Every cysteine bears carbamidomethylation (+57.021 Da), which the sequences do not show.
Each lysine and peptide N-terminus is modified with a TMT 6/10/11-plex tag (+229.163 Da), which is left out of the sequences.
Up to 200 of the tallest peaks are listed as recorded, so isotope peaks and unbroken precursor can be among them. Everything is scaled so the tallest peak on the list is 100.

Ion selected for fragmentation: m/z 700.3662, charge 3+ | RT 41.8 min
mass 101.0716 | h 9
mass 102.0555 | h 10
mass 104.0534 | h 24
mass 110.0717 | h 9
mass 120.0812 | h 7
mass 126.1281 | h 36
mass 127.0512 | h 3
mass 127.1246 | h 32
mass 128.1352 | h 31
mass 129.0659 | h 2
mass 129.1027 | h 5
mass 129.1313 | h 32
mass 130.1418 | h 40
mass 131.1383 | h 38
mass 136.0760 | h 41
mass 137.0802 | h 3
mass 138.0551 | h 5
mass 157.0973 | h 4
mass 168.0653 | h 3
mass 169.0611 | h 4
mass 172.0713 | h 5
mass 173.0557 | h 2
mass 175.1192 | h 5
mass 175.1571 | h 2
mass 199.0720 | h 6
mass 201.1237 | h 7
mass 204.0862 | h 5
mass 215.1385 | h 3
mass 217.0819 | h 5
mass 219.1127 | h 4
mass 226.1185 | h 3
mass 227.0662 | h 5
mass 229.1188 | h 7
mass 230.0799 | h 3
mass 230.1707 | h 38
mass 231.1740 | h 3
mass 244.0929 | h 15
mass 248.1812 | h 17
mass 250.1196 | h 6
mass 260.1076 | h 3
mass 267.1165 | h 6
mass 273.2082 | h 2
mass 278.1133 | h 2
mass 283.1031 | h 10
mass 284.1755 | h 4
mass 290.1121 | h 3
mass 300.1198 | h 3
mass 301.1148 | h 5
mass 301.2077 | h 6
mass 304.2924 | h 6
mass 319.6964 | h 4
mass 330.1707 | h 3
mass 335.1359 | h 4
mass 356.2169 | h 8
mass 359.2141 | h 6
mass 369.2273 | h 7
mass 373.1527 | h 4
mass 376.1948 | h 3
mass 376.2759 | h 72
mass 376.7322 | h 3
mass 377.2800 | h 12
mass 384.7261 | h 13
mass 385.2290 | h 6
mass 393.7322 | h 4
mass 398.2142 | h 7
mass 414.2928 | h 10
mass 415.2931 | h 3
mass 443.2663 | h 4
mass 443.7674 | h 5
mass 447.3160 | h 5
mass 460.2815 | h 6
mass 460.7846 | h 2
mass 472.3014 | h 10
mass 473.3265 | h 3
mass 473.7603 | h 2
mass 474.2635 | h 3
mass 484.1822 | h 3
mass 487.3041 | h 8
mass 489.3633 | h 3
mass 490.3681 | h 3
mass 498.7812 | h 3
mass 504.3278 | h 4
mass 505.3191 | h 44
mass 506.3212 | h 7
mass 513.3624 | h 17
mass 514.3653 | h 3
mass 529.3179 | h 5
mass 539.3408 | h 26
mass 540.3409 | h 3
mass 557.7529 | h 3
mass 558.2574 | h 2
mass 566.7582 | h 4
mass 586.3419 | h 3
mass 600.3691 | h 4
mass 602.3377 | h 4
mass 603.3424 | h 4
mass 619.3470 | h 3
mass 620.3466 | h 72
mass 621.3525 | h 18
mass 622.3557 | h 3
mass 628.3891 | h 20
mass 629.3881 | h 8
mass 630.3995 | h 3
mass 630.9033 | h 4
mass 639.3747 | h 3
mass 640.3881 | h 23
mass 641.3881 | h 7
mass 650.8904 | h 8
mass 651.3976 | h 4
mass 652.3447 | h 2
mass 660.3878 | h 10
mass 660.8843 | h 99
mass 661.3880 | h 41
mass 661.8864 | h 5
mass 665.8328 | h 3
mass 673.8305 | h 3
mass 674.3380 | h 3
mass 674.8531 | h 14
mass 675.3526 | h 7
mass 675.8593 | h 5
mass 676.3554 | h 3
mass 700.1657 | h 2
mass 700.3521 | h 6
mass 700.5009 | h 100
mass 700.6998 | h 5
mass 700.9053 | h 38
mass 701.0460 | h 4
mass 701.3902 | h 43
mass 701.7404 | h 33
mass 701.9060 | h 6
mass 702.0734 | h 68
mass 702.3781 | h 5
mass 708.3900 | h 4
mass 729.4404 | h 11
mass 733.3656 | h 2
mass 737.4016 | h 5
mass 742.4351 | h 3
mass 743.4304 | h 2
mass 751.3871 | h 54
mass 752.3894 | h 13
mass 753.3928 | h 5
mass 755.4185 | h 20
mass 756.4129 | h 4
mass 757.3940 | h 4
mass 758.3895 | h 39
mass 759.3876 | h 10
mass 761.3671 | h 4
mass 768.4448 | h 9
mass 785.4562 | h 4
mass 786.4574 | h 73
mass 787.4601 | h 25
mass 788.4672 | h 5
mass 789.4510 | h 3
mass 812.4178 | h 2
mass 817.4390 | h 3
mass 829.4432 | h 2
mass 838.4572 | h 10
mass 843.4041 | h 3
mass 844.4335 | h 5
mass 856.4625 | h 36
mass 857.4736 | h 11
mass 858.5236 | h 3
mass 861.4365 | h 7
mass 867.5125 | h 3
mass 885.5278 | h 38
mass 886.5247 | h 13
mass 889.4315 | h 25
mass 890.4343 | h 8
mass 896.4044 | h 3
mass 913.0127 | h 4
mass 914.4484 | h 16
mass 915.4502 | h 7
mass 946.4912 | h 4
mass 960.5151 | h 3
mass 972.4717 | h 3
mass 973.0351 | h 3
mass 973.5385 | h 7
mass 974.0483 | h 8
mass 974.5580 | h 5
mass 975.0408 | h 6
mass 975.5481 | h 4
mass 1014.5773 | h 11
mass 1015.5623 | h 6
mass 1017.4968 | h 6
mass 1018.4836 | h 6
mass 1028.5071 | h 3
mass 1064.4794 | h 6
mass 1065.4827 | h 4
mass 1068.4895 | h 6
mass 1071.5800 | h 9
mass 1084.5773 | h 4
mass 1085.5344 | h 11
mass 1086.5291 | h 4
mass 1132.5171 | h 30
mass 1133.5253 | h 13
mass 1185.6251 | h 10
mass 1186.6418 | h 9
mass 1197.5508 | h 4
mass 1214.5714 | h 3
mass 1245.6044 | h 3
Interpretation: ALVDTGVEGNYMDEK - 99%
Calculated mass: 2098.0658 Da | Precursor mass error: +5.2 ppm | Bonds covered: 14 of 14 | Residues the ladder does not order: none
Matched peaks:
| m/z | ion |
|---|---|
| 102.0555 | Imm-E |
| 104.0534 | Imm-M |
| 126.1281 | tag reporter |
| 127.1246 | tag reporter |
| 128.1352 | tag reporter |
| 129.1027 | internal GV-CO |
| 129.1313 | tag reporter |
| 130.1418 | tag reporter |
| 131.1383 | tag reporter |
| 136.0760 | Imm-Y |
| 137.0802 | Imm-Y isotope |
| 157.0973 | internal GV |
| 172.0713 | internal GN |
| 199.0720 | internal DT-H2O |
| 201.1237 | internal VE-CO |
| 217.0819 | internal DT |
| 229.1188 | internal VE |
| 230.1707 | tag ion |
| 231.1740 | tag ion isotope |
| 250.1196 | internal NY-CO |
| 278.1133 | internal NY |
| 283.1031 | internal EGN-H2O |
| 301.1148 | internal EGN |
| 301.2077 | b1 |
| 335.1359 | internal GNY |
| 376.1948 | y4 2+ |
| 376.2759 | y1 |
| 377.2800 | y1 isotope |
| 414.2928 | b2 |
| 415.2931 | b2 isotope |
| 487.3041 | y2-H2O |
| 505.3191 | y2 |
| 506.3212 | y2 isotope |
| 513.3624 | b3 |
| 514.3653 | b3 isotope |
| 602.3377 | y3-H2O |
| 620.3466 | y3 |
| 621.3525 | y3 isotope |
| 622.3557 | y3 2nd isotope |
| 628.3891 | b4 |
| 629.3881 | b4 isotope |
| 729.4404 | b5 |
| 751.3871 | y4 |
| 752.3894 | y4 isotope |
| 753.3928 | y4 2nd isotope |
| 768.4448 | b6-H2O |
| 786.4574 | b6 |
| 787.4601 | b6 isotope |
| 788.4672 | b6 2nd isotope |
| 843.4041 | y13 2+ |
| 867.5125 | b7-H2O |
| 885.5278 | b7 |
| 886.5247 | b7 isotope |
| 914.4484 | y5 |
| 915.4502 | y5 isotope |
| 1014.5773 | b8 |
| 1028.5071 | y6 |
| 1068.4895 | y7-NH3 |
| 1071.5800 | b9 |
| 1185.6251 | b10 |
| 1214.5714 | y8 |

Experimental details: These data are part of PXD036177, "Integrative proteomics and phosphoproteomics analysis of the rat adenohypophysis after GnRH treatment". Species sampled: Rattus norvegicus. Experimental condition: material: adenohypophysis; multiplexed conditions: negative control and GnRH (gonadorelin) treated. enzyme=trypsin. The mass spectrometer used was Q Exactive HF, with HCD as the fragmentation method.